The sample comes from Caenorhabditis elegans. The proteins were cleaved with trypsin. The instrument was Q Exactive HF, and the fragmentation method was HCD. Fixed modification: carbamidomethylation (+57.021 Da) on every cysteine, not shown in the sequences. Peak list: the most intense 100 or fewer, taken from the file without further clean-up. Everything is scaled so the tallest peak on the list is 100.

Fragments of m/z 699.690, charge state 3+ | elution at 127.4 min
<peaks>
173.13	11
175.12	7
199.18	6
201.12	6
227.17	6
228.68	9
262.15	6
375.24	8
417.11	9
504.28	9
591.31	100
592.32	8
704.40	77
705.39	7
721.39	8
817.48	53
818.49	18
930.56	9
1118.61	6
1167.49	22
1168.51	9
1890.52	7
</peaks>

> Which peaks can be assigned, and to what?
175.12 -> y1, 262.15 -> y2, 375.24 -> y3, 504.28 -> y4, 591.31 -> y5, 704.40 -> y6, 817.48 -> y7, 930.56 -> y8, 1118.61 -> y10, 201.12 -> b2, 1167.49 -> b10, 173.13 -> a2, 199.18 -> IL-CO internal, 227.17 -> IL internal, 592.32 -> y5 isotope, 818.49 -> y7 isotope

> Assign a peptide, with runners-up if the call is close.
LSEYNDKEGMILLSELSR
Conf.: secure

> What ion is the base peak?
It is y5 at m/z 591.31: the last 5 residues (SELSR), charge 1+.